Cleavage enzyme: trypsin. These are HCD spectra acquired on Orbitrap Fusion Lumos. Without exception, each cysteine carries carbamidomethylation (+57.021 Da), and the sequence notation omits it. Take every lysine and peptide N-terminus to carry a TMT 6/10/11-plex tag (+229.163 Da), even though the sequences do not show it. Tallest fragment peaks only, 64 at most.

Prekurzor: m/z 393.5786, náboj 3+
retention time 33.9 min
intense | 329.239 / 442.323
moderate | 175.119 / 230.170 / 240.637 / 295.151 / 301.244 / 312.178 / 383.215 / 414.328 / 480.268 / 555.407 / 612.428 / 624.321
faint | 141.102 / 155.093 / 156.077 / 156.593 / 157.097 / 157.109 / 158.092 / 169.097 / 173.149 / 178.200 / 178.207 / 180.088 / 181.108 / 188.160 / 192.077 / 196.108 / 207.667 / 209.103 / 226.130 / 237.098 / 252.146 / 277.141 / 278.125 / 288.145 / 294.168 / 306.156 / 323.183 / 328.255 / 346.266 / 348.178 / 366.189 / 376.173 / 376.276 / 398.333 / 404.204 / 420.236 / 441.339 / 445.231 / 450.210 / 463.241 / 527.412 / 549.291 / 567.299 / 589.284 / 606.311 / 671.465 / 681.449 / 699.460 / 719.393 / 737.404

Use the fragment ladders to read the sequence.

The precursor m/z of 393.5786 at charge 3+ translates to a neutral mass of 1177.714 Da.

Stepping through the y ions from the C-terminus, beginning from water plus a proton (19.018):
y1 175.119: +156.101 = R
y2 312.178: +137.059 = H
y3 383.215: +71.037 = A
y4 480.268: +97.053 = P
y5 567.299: +87.031 = S
y6 624.321: +57.022 = G
y7 737.404: +113.083 = L/I
The gap from the last y ion to the whole peptide (MH+) is 441.32, which corresponds to maybe L/I + V, after taking off the terminal +229.16; order not shown

b series, N-terminal residue first, counted from a proton (1.007):
b1 329.239: +328.232 = V with the terminal +229.16
b2 442.323: +113.084 = L/I
b3 555.407: +113.084 = L/I
b4 612.428: +57.021 = G
b5 699.460: +87.032 = S

Peptide matched to the spectrum: VILGSPAHR, computed mass 1177.713 Da. Caveat: nothing in these steps tells L from I.

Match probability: 99%
Peaks accounted for: 141.102 is internal-PA-28; 156.593 is y2^2+; 157.109 is y1-18; 158.092 is y1-17; 169.097 is internal-PA; 175.119 is y1; 181.108 is internal-AH-28; 209.103 is internal-AH; 230.170 is cleaved tag; 240.637 is y4^2+; 294.168 is y2-18; 295.151 is y2-17; 301.244 is a1; 306.156 is internal-PAH; 312.178 is y2; 329.239 is b1; 366.189 is y3-17; 383.215 is y3; 414.328 is a2; 442.323 is b2; 463.241 is y4-17; 480.268 is y4; 527.412 is a3; 549.291 is y5-18; 555.407 is b3; 567.299 is y5; 606.311 is y6-18; 612.428 is b4; 624.321 is y6; 671.465 is a5; 681.449 is b5-18; 699.460 is b5; 719.393 is y7-18; 737.404 is y7